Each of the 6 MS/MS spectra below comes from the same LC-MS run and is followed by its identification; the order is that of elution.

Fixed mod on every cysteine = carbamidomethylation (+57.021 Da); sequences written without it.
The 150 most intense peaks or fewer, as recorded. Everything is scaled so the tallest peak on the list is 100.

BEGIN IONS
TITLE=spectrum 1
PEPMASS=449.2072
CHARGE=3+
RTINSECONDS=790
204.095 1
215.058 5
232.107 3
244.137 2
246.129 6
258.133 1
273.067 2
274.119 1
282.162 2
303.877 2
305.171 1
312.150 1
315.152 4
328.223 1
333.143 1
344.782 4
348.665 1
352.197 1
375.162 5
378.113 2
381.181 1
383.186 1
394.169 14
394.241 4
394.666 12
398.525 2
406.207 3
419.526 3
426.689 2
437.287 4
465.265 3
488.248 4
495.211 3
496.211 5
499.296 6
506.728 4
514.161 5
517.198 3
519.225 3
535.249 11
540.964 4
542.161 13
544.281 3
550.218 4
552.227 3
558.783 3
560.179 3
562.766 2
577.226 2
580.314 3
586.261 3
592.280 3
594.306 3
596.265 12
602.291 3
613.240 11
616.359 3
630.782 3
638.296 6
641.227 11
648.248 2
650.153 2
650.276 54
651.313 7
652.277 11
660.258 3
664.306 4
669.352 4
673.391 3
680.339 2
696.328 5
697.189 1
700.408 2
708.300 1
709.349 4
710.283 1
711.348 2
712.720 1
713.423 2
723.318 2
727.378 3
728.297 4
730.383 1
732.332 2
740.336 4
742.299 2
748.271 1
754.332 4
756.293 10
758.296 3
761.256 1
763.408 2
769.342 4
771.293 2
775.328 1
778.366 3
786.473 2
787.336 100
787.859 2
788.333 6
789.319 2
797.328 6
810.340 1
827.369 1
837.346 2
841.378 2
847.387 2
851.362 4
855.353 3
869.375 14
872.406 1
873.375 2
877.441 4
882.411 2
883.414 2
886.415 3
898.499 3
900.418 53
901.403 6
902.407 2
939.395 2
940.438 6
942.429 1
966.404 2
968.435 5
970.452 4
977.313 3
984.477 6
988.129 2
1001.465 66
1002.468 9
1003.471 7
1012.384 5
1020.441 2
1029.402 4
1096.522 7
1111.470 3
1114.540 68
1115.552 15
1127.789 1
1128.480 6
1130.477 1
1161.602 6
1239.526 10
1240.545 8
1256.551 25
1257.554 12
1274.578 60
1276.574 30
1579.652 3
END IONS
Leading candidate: ACLTLHDECVK (99%)
Modifications: only the fixed ones
Formula: C55H92N16O19S2
Bond coverage: 8 of 10
Observed mass: 1344.600 Da
Identified fragments: y6 787.336 | y9 1114.540 | y8 1001.465 | y10 1274.578 | y5 650.276 | y7 900.418 | y10-H2O 1256.551 | y9 M+1 1115.552 | y6^2 394.169 | internal HDEC 542.161 | y10-H2O M+1 1257.554 | y4 535.249 | y8 M+1 1002.468 | y9-H2O 1096.522 | y8 M+2 1003.471 | y6 M+1 788.333 | internal CLTL 488.248 | y3 406.207 | y7-H2O 882.411 | y7-H2O M+1 883.414 | internal LTL 328.223 | internal CL 274.119 | internal TLH 352.197

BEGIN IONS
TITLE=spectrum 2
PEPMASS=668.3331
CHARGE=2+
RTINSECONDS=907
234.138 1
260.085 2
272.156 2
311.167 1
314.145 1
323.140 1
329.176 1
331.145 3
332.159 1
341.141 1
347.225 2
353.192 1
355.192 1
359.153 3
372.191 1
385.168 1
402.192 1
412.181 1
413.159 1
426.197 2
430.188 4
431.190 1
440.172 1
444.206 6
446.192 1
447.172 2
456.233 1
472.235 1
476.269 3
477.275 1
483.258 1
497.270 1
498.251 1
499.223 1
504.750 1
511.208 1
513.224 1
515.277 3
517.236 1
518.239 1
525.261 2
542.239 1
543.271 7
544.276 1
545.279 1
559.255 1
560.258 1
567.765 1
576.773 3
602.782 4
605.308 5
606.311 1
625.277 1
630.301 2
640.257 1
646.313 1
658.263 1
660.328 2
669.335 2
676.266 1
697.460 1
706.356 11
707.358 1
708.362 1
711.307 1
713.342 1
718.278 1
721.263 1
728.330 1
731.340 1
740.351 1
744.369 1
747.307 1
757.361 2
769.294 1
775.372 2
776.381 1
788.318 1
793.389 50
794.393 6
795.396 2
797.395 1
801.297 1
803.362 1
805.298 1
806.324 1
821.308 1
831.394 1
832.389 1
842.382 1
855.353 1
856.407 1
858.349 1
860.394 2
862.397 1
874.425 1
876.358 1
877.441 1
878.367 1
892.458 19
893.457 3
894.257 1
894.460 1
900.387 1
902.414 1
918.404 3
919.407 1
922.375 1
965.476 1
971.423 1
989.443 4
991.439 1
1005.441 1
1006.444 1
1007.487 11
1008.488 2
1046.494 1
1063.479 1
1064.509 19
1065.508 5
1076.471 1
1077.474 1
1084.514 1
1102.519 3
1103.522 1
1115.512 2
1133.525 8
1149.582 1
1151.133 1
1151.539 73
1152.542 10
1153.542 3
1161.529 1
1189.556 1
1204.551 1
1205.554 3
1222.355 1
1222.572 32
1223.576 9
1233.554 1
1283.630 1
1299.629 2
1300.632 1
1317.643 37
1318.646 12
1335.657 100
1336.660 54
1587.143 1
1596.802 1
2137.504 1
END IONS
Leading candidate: IASGDVSTEEISK (99%)
Modifications: none
Formula: C55H94N14O24
Bond coverage: 12 of 12
Observed mass: 1334.652 Da
Identified fragments: prec 1335.657 | y11 1151.539 | prec M+1 1336.660 | y7 793.389 | y12 1222.572 | y10 1064.509 | y8 892.458 | y6 706.356 | y9 1007.487 | y11 M+1 1152.542 | y12 M+1 1223.576 | y11-H2O 1133.525 | b6 543.271 | b5 444.206 | y7 M+1 794.393 | y5 605.308 | y10 M+1 1065.508 | y12-H2O^2 602.782 | b10 989.443 | a6 515.277 | y4 476.269 | b11 1102.519 | y12-NH3 1205.554 | internal SGDV 359.153 | y11 M+2 1153.542 | y8 M+1 893.457 | y9 M+1 1008.488 | b3 272.156 | b7 630.301 | internal SGD 260.085 | b6-H2O 525.261 | y7-H2O 775.372 | y7 M+2 795.396 | b9 860.394 | internal STEE 447.172 | b5-H2O 426.197 | y3 347.225 | b10-H2O 971.423 | b11 M+1 1103.522 | y6 M+1 707.358 | b4 329.176 | b8-H2O 713.342 | y12-H2O 1204.551 | y5 M+1 606.311 | b6 M+1 544.276 | y8 M+2 894.460 | b9-H2O 842.382 | y7-H2O M+1 776.381 | b11-H2O 1084.514 | b4-H2O 311.167 | y4 M+1 477.275 | y11-NH3^2 567.765 | b6 M+2 545.279 | y10-H2O 1046.494 | b8 731.340 | b12 1189.556 | y6 M+2 708.362

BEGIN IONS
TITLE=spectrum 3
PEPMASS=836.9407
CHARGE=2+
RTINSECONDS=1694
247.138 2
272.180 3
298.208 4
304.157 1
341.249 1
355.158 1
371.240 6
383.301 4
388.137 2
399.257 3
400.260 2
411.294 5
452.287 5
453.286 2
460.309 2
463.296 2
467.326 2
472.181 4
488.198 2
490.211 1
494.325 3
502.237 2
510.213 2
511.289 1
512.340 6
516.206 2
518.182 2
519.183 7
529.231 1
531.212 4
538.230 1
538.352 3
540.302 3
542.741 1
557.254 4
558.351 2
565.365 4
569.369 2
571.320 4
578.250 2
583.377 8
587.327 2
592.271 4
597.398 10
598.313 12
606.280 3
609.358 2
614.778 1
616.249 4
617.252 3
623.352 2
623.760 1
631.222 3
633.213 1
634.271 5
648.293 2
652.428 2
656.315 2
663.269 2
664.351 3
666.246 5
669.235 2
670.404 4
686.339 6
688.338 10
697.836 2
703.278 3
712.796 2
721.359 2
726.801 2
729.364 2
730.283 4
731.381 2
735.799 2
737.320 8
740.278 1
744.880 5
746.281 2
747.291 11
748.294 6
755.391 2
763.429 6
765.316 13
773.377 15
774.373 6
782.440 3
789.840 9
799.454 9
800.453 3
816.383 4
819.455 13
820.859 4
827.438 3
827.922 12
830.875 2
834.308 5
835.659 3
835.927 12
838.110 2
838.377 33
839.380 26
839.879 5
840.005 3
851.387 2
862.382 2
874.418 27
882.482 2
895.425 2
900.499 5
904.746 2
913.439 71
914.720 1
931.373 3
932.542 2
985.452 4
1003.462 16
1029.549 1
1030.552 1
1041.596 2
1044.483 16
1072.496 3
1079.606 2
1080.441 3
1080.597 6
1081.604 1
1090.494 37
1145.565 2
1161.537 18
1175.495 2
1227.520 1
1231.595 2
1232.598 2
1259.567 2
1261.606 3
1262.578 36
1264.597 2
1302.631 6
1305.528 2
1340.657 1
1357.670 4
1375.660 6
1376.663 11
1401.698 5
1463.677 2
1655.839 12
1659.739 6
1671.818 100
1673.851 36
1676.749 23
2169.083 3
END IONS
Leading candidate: LAIITASETSDEAVPR (99%)
Modifications: none
Formula: C71H121N19O27
Bond coverage: 13 of 15
Observed mass: 1671.867 Da
Identified fragments: y10 1090.494 | y12 1262.578 | y8 874.418 | y11 1161.537 | y9 1003.462 | y7 773.377 | prec-H2O^2 827.922 | y13^2 688.338 | b8 799.454 | b6 583.377 | y3 371.240 | y6 686.339 | y13 1375.660 | b5 512.340 | b13 1302.631 | b9 900.499 | y14^2 744.880 | b4 411.294 | b14 1401.698 | y13-H2O 1357.670 | b3 298.208 | b6-H2O 565.365 | a4 383.301 | y5 571.320 | y9-H2O 985.452 | b7 670.404 | y10-H2O 1072.496 | internal AIIT 399.257 | b8 M+1 800.453 | b5-H2O 494.325 | y9^2 502.237 | b12 M+1 1232.598 | b12 1231.595 | b9-H2O 882.482

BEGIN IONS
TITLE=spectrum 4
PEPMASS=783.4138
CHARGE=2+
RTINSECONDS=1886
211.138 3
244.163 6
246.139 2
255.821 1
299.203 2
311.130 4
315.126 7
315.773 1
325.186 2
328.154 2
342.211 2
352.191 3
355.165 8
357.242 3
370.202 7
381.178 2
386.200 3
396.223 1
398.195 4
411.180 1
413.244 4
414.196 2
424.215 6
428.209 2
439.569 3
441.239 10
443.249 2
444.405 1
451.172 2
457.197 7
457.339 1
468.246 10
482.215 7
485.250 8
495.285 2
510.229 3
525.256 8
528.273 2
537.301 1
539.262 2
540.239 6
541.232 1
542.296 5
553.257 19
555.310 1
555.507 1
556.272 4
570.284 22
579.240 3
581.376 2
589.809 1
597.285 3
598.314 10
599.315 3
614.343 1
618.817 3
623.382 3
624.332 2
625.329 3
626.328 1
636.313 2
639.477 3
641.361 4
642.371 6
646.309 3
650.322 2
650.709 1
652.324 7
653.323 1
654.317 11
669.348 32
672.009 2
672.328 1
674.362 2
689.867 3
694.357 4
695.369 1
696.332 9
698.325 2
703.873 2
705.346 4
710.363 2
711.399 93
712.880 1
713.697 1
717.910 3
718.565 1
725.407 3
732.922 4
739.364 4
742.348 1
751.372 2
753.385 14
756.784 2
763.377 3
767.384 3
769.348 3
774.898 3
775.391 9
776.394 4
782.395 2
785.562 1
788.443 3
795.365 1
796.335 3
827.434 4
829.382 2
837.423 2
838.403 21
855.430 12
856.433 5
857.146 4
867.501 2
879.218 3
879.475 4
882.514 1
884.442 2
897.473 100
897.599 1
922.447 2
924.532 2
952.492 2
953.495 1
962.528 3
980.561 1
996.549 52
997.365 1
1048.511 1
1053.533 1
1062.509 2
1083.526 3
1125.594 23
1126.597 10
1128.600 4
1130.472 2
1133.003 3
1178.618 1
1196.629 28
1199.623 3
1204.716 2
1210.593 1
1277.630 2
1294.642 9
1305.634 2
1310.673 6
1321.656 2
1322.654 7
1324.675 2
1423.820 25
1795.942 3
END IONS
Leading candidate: AALNAEVWPEQIPK (99%)
Modifications: none
Formula: C72H112N18O21
Bond coverage: 9 of 13
Observed mass: 1564.813 Da
Identified fragments: y7 897.473 | y6 711.399 | y8 996.549 | b7 669.348 | y10 1196.629 | y9 1125.594 | b6 570.284 | b8-NH3 838.403 | b6-NH3 553.257 | b8 855.430 | y9 M+1 1126.597 | b5 441.239 | b7-NH3 652.324 | b12 1322.654 | internal NAE 315.126 | b4 370.202 | y2 244.163 | b5-NH3 424.215 | y11 1310.673 | b8 M+1 856.433 | y7-H2O 879.475 | a7 641.361 | a8 827.434 | y3 357.242 | prec-NH3^2 774.898 | b4-H2O 352.191 | a4 342.211 | internal LNAE 428.209 | y12-NH3^2 703.873 | b12-NH3 1305.634 | b9 952.492 | b8-H2O 837.423 | internal NAEV 414.196 | y5 614.343 | b9 M+1 953.495 | y10-H2O^2 589.809 | y10-H2O 1178.618 | b7-NH3 M+1 653.323

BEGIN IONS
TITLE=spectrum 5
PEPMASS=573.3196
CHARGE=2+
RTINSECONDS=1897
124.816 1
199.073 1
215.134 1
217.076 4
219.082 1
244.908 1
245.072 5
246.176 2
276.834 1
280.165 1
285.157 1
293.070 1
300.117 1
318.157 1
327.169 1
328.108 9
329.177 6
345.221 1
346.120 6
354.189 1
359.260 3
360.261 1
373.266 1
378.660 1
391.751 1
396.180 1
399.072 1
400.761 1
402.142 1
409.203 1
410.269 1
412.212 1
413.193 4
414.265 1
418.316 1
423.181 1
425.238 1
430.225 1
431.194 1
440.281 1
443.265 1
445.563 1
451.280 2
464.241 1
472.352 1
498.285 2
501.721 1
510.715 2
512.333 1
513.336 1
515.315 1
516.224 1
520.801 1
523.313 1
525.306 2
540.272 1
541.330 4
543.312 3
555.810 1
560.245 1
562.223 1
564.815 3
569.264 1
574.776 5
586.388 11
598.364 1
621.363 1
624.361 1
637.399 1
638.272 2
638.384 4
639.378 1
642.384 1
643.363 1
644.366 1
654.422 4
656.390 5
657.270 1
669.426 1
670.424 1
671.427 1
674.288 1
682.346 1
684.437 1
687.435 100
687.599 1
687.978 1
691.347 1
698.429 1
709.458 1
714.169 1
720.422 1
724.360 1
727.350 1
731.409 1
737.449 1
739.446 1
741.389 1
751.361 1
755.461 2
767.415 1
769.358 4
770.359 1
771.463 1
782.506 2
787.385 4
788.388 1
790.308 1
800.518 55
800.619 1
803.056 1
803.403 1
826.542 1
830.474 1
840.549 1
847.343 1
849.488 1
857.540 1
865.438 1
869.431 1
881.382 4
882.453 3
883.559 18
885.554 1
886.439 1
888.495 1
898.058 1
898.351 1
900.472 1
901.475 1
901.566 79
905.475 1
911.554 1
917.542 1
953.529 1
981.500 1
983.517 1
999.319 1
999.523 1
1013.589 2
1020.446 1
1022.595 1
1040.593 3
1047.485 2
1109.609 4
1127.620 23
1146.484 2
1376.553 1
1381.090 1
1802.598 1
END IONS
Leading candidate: DETITNILVK (99%)
Modifications: none
Formula: C50H88N12O18
Bond coverage: 8 of 9
Observed mass: 1144.625 Da
Identified fragments: y6 687.435 | y8 901.566 | y7 800.518 | y8-H2O 883.559 | y5 586.388 | b3-H2O 328.108 | b3 346.120 | internal ITN 329.177 | b2 245.072 | a2 217.076 | b7 787.385 | b7-H2O 769.358 | prec-NH3^2 564.815 | b8-H2O 882.453 | y3 359.260 | y9-NH3 1013.589 | y8^2 451.280 | y7-H2O 782.506 | y2 246.176 | y4 472.352 | internal NILV 440.281 | internal TITN 430.225 | b6 674.288 | b8 900.472 | b5 560.245 | b6-NH3 657.270 | b9 999.523 | y7-H2O^2 391.751 | y3 M+1 360.261 | b7-H2O M+1 770.359 | b8 M+1 901.475 | y6-H2O 669.426 | b7 M+1 788.388 | y7^2 400.761 | b9-H2O 981.500

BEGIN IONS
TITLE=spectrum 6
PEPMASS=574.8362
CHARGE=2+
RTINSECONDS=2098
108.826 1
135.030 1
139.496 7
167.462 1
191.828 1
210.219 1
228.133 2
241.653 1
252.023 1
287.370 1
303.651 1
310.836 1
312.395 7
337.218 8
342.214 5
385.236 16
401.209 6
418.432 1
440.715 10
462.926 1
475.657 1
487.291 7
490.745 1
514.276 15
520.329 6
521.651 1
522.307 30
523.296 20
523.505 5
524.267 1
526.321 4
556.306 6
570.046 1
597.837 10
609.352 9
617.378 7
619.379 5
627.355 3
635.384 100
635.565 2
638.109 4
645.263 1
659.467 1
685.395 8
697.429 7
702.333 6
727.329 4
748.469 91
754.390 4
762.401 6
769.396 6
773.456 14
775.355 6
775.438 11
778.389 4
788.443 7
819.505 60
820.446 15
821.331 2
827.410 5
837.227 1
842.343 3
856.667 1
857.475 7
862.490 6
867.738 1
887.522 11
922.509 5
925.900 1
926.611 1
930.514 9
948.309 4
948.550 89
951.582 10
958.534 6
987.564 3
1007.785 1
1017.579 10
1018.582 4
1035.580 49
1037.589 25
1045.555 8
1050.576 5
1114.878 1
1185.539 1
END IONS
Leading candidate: ISEALLFLSR (99%)
Modifications: none
Formula: C53H89N13O15
Bond coverage: 7 of 9
Observed mass: 1147.658 Da
Identified fragments: y5 635.384 | y6 748.469 | y8 948.550 | y7 819.505 | y9 1035.580 | y4 522.307 | b8 887.522 | y9-H2O 1017.579 | b6-H2O 609.352 | y5-H2O 617.378 | y9-H2O M+1 1018.582

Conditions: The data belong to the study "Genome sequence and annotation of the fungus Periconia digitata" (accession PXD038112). Taxon: Periconia digitata. Recorded for this sample: strain: Y3 (CNCM I-4278); material: mycelium. Digestion: trypsin. Which instrument? timsTOF Pro.